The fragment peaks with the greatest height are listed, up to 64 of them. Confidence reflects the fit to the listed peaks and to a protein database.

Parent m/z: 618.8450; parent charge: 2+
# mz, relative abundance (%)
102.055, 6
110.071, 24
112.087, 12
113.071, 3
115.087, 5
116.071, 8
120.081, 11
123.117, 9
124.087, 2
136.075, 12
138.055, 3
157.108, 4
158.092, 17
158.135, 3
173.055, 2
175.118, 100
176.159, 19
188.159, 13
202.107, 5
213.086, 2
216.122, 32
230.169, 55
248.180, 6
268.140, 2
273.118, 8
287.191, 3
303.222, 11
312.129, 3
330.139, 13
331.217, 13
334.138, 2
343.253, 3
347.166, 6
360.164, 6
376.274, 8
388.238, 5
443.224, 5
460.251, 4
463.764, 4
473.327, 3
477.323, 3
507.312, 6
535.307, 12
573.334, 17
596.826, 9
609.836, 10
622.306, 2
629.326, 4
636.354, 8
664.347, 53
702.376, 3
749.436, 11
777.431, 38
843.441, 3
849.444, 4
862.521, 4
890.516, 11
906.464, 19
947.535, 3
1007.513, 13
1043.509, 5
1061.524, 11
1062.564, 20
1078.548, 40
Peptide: [+229.1629]-TGFELLGDR, probability 99%
Mods: a TMT 6/10/11-plex tag on the N-terminus; Calculated monoisotopic mass: 1235.6713 Da; Precursor error: +3.4 ppm; Share of listed intensity explained: 65%; Bonds covered: 8 of 8; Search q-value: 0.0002
Annotation: {"102.055": "E immonium", "112.087": "R-NH3 immonium", "120.081": "F immonium", "157.108": "y1-H2O+", "158.092": "y1-NH3+", "173.055": "internal-GD", "175.118": "y1+", "230.169": "whole tag", "273.118": "y2-NH3+", "303.222": "a1+", "330.139": "y3-NH3+", "331.217": "b1+", "334.138": "internal-GFE", "347.166": "y3+", "388.238": "b2+", "443.224": "y4-NH3+", "460.251": "y4+", "507.312": "a3+", "535.307": "b3+", "573.334": "y5+", "609.836": "precursor-H2O++", "636.354": "a4+", "664.347": "b4+", "702.376": "y6+", "749.436": "a5+", "777.431": "b5+", "849.444": "y7+", "862.521": "a6+", "890.516": "b6+", "906.464": "y8+", "947.535": "b7+", "1062.564": "b8+"}

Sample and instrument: This one is from Nematostella vectensis. Recorded for this sample: material: decellularized mesoglea (extracellular matrix). The digest was prepared with trypsin. MS used: Q Exactive.